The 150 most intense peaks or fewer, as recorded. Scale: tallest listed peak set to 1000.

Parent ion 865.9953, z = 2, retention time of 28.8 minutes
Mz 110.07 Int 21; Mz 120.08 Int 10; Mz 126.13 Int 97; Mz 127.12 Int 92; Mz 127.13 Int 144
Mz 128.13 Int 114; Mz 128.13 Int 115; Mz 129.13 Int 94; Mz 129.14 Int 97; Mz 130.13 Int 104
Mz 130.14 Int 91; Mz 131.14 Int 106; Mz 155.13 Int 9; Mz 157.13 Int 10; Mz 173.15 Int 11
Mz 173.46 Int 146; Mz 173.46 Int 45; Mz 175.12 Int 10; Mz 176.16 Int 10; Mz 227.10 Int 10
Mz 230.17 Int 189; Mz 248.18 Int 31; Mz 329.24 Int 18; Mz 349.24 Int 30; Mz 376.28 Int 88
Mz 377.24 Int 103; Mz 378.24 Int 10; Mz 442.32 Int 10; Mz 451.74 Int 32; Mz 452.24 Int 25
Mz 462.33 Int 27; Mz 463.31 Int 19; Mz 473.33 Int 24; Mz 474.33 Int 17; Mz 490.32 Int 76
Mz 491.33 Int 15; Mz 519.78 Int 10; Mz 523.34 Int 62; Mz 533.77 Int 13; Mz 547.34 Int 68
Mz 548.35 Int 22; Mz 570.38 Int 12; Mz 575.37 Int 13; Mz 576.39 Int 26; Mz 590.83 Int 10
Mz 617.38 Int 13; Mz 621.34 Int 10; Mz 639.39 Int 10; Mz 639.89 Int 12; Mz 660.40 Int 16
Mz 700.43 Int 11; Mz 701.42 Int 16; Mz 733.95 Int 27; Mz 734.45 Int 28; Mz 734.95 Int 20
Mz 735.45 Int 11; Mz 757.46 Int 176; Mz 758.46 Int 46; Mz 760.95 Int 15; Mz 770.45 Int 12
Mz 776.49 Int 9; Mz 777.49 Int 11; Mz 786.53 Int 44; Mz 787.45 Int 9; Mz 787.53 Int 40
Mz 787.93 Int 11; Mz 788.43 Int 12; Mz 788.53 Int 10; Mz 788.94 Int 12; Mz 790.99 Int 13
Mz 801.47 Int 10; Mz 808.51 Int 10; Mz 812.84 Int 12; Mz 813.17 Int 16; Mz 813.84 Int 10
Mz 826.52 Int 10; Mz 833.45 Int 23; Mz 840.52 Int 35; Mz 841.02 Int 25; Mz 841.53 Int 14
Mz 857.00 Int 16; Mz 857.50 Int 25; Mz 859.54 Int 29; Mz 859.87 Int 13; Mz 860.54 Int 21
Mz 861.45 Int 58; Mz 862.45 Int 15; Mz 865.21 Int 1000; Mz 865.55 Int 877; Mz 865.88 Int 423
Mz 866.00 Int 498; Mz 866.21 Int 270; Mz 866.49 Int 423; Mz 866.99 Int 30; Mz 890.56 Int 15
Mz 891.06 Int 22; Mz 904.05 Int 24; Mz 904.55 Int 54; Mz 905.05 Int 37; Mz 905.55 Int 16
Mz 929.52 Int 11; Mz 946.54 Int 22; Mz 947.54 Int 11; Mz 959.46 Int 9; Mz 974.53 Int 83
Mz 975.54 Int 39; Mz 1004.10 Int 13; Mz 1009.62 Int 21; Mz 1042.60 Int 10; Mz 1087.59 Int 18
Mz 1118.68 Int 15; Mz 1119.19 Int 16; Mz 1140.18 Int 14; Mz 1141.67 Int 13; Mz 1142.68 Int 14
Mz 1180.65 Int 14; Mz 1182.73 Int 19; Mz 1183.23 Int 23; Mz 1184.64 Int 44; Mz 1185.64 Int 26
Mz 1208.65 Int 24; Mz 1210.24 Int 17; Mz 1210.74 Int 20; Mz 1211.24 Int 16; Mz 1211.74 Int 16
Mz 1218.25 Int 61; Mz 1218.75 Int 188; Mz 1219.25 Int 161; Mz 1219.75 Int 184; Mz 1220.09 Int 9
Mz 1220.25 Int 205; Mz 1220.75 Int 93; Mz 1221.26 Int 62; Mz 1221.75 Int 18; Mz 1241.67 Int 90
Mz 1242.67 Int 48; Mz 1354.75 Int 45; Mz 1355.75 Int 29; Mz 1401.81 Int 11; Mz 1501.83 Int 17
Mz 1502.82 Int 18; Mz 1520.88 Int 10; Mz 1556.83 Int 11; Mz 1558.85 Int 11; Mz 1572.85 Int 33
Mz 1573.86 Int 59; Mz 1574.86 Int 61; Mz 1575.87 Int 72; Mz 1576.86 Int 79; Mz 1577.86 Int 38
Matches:
  (+229.16)-FIGPGC(+57.02)LPHFK(+229.16) [0.99]
PTMs: a TMT 6/10/11-plex tag on the N-terminus, carbamidomethylation on C6 and a TMT 6/10/11-plex tag on K11
Formula: C77[13C]8H129N17[15N]2O17S
Calculated mass: 1729.9744 Da
Explained intensity: 29%
Bond coverage: 10 of 10
From protein: Acrosin (ACR, P10323)
Residues: 157-167
Precursor neutral mass: 1729.976 Da
Order not fixed by the main ion series: none
Annotation: Imm-H 110.07, Imm-F 120.08, tag reporter 126.13, tag reporter 127.12, tag reporter 127.13, tag reporter 128.13, tag reporter 128.13, tag reporter 129.13, tag reporter 129.14, tag reporter 130.13, tag reporter 130.14, tag reporter 131.14, intact tag 230.17, a1 349.24, y1 376.28, b1 377.24, b1 M+1 378.24, a2 462.33, b2 490.32, b2 M+1 491.33, y2 523.34, b3 547.34, b3 M+1 548.35, y9^2 621.34, y3 660.40, b5 701.42, y4 757.46, y4 M+1 758.46, a6 833.45, b6 861.45, b6 M+1 862.45, a7 946.54, a7 M+1 947.54, b7 974.53, b7 M+1 975.54, y7 1087.59, a9 1180.65, y8 1184.64, b9 1208.65, y9 1241.67, y9 M+1 1242.67, y10 1354.75, y10 M+1 1355.75

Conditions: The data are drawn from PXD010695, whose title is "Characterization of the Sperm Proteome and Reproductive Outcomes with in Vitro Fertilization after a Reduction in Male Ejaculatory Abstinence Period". The sample material stems from Homo sapiens. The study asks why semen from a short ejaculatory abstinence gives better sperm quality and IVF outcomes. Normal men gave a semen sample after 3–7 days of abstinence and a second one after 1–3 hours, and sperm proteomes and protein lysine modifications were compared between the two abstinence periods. The sample: material: sperm from semen; clinical group: normal. Protease used: trypsin. Instrument = Orbitrap Fusion; fragmentation = HCD.